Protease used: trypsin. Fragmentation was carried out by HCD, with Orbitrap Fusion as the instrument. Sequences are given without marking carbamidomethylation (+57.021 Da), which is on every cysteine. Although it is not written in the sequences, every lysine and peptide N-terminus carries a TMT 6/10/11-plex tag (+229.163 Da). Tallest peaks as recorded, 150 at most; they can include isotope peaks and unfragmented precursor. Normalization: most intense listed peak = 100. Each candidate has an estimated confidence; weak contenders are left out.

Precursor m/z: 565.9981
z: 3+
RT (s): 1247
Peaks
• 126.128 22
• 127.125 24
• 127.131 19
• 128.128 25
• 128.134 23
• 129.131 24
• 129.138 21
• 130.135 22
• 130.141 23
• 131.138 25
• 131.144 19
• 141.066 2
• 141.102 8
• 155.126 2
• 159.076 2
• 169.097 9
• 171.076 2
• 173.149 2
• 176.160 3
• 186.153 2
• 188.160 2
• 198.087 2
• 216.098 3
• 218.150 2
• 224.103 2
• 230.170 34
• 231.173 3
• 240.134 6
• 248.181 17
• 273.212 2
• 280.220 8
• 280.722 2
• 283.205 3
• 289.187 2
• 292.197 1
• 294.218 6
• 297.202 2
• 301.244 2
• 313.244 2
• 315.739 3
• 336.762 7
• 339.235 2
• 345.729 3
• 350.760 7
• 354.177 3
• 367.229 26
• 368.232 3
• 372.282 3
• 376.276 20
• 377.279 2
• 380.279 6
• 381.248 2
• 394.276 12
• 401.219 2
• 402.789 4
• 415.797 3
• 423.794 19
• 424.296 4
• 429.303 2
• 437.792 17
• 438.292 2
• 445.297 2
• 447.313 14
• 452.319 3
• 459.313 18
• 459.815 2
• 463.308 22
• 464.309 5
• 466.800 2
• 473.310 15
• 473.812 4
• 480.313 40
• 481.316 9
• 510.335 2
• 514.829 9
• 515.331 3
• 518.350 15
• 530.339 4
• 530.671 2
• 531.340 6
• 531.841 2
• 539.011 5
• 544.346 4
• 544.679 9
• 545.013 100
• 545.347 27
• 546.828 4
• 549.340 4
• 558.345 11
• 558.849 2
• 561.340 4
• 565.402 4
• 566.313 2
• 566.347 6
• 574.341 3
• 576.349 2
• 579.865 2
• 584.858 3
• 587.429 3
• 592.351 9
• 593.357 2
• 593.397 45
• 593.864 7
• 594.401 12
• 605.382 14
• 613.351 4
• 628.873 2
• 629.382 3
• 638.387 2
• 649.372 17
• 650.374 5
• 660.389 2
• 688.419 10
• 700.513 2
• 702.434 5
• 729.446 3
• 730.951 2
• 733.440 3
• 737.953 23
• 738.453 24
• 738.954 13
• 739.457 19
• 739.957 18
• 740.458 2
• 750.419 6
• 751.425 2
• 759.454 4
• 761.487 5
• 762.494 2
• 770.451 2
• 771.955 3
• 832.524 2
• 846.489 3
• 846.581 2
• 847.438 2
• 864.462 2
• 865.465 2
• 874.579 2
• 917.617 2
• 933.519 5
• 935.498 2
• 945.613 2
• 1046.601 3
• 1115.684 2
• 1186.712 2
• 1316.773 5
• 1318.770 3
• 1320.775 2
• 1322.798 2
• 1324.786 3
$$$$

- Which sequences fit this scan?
  HLIPAANTGESK (prob. 99%)

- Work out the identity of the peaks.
  y1 376.276; y2 463.308; y3 592.351; y4 649.372; y5 750.419; y6 864.462; y7 935.498; b1 367.229; b2 480.313; b3 593.397; b3^2 297.202; b4^2 345.729; b5 761.487; b5^2 381.248; b6 832.524; y2-18 445.297; y3-18 574.341; y6-17 847.438; a1 339.235; a2 452.319; internal PAA 240.134; internal PAAN 354.177; whole tag 230.170; reporter 126.128; reporter 127.125; reporter 127.131; reporter 128.128; reporter 128.134; reporter 129.131; reporter 129.138; reporter 130.135; reporter 130.141; reporter 131.138; reporter 131.144; whole tag M+1 231.173; b1 M+1 368.232; y1 M+1 377.279; y2 M+1 464.309; b2 M+1 481.316; y3 M+1 593.357; b3 M+1 594.401; y4 M+1 650.374; y5 M+1 751.425; b5 M+1 762.494; y6 M+1 865.465
Apparently also in the isolation window: KLSSAM[+15.9949]SAAK/3 at m/z 566.35, with y2 447.313; y3 518.350; y4 605.382; b2 700.513; b4 874.579; b5 945.613